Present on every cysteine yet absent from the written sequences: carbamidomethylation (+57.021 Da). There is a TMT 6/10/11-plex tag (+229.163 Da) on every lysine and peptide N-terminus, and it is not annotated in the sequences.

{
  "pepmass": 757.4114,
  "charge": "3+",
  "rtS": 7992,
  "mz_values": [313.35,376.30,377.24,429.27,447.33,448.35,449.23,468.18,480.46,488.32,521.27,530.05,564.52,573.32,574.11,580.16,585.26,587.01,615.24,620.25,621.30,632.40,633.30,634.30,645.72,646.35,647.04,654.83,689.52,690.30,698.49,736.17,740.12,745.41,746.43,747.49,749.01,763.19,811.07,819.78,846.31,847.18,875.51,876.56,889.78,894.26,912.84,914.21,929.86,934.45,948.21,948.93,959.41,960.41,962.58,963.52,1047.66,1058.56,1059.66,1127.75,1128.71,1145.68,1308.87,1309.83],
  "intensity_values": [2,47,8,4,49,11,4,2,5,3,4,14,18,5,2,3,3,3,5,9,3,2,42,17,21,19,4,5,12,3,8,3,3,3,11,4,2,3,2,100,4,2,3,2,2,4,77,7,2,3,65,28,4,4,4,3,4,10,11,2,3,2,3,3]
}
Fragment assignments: 819.78 = b13^2+, 912.84 = b14^2+, 948.21 = b15^2+, 447.33 = y2, 376.30 = y1, 633.30 = y3, 645.72 = b10-H2O^2+, 564.52 = b9-H2O^2+, 634.30 = y3 13C, 530.05 = b8^2+, 689.52 = b11-H2O^2+, 746.43 = y4, 448.35 = y2 13C, 1058.56 = b8, 620.25 = b4, 698.49 = b11^2+, 573.32 = b9^2+, 654.83 = b10^2+, 747.49 = y4 13C, 959.41 = b7, 962.58 = y6, 621.30 = b4 13C, 875.51 = y5, 1145.68 = b9
Proposed peptides: {"M(+15.99)ATAPEIVSYSELWAK": "almost certain"}
Modified residues: oxidation on M1; Error: +2.4 ppm; Explained intensity: 75%; Bond coverage: 10 of 15; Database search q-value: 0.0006

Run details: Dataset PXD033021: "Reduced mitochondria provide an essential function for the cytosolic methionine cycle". Species: Paratrimastix pyriformis. Sample conditions: material: cells; tmt channels: differential centrifugation subcellular fractions (LOPIT). The digest was prepared with trypsin. Mass spectrometer Orbitrap Fusion, fragmentation CID. Low-resolution MS/MS; allow 0.5 m/z on fragment masses.